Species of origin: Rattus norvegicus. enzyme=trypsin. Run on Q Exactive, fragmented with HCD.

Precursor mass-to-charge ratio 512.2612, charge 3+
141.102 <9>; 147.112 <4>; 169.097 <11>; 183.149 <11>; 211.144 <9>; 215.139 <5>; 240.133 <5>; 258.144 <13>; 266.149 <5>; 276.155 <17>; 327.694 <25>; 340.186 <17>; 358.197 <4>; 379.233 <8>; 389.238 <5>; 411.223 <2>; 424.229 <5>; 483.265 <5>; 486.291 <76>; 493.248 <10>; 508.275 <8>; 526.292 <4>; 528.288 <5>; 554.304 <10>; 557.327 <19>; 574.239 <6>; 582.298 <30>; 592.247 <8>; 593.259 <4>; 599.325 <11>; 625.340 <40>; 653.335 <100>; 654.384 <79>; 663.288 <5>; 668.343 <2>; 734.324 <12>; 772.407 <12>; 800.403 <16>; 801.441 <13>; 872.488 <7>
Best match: C(+31.99)RVNSAAFPAPIEK
Probability: 0.85
Modified residues: dioxidation on C1
Elemental formula: C66H107N19O21S
Calculated mass: 1533.7610 Da
Bonds covered: 9 of 13
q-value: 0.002
Precursor neutral mass: 1533.762 Da
Stretches of unproven order: C1-S5
Assignments: PA-CO internal = 141.102; y1 = 147.112; PA internal = 169.097; PI-CO internal = 183.149; PI internal = 211.144; y2-H2O = 258.144; PAP internal = 266.149; y2 = 276.155; y6++ = 327.694; PIE internal = 340.186; PAPI internal = 379.233; y3 = 389.238; APIE internal = 411.223; y4 = 486.291; PAPIE internal = 508.275; y5 = 557.327; b5-H2O = 574.239; b5 = 592.247; y6 = 654.384; b6 = 663.288; b7 = 734.324; y7 = 801.441; y8 = 872.488